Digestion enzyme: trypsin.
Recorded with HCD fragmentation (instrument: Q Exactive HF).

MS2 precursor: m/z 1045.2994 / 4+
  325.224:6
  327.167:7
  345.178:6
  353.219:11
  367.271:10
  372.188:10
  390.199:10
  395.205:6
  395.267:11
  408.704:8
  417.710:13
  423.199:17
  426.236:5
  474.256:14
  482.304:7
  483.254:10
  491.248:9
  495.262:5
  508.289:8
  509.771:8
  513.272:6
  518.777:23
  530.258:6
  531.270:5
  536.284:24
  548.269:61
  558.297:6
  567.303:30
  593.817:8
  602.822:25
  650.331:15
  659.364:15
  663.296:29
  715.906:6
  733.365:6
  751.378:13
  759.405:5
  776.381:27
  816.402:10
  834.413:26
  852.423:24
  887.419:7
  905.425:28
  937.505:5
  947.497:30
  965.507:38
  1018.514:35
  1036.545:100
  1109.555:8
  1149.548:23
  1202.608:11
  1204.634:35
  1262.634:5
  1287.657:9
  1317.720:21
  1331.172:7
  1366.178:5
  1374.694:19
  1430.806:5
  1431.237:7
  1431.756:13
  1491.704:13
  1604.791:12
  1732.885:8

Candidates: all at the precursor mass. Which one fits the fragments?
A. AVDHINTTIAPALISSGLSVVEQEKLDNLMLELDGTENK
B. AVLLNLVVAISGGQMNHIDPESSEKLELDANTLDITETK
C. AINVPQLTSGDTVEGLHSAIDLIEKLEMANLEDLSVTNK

(A)

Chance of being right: 99%
Matched peaks:
345.178  internal-ISSG
353.219  internal-IAPA
372.188  y3-H2O
390.199  y3
395.205  a4
395.267  internal-PALI
417.710  b8-H2O++
423.199  b4
474.256  b9-H2O++
483.254  b9++
491.248  y4
508.289  a5
509.771  b10-H2O++
518.777  b10++
530.258  y5-H2O
536.284  b5
548.269  y5
558.297  b11-H2O++
567.303  b11++
593.817  b12-H2O++
602.822  b12++
650.331  b6
659.364  b13++
663.296  y6
715.906  b14++
733.365  b7-H2O
751.378  b7
776.381  y7
834.413  b8-H2O
852.423  b8
887.419  y8-H2O
905.425  y8
947.497  b9-H2O
965.507  b9
1018.514  y9
1036.545  b10
1109.555  y19++
1149.548  y10
1202.608  y21++
1204.634  b12
1262.634  y11
1287.657  y23++
1317.720  b13
1331.172  y24++
1366.178  y25-NH3++
1374.694  y25++
1430.806  b14
1431.237  y26++
1491.704  y13
1604.791  y14
1732.885  y15